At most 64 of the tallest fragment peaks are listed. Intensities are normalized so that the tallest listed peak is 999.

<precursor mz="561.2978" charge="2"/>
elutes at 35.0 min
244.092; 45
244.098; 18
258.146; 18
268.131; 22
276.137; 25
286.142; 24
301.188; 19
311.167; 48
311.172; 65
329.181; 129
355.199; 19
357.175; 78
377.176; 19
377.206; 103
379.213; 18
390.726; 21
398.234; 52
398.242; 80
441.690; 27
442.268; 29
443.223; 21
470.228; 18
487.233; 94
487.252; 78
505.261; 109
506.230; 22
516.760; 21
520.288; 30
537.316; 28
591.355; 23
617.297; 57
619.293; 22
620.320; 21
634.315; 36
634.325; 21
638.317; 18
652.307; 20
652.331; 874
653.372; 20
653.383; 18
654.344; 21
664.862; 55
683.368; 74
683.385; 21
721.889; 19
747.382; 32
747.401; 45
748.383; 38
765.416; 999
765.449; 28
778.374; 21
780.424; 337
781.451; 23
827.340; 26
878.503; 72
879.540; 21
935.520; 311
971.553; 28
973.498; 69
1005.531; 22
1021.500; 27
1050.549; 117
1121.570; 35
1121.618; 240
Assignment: ADGLIFQTEK (99%)
PTMs: none; Calculated mass: 1120.5764 Da; Mass error: +4.1 ppm; Explained intensity: 61%; Cleavages seen: 7 of 9; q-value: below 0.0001; Measured neutral mass: 1120.581 Da
Fragment assignments:
| m/z | ion |
|---|---|
| 244.092 | b3 |
| 258.146 | y2-H2O |
| 276.137 | internal FQ |
| 286.142 | internal DGL |
| 329.181 | a4 |
| 357.175 | b4 |
| 377.206 | y3 |
| 487.252 | y4-H2O |
| 505.261 | y4 |
| 634.315 | y5-H2O |
| 652.331 | y5 |
| 747.401 | y6-H2O |
| 748.383 | y6-NH3 |
| 765.416 | y6 |
| 878.503 | y7 |
| 935.520 | y8 |
| 1050.549 | y9 |

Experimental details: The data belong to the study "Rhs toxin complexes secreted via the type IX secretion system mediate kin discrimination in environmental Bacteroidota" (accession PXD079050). Species: Chryseobacterium nematophagum. Overnight culture supernatants were filtered and proteins precipitated with TCA, then digested with trypsin by FASP. Peptides were run by nanoLC on a C18 Aurora column coupled to a timsTOF HT in DDA-PASEF mode. Enzymatic digestion was performed using trypsin. Source instrument: timsTOF HT.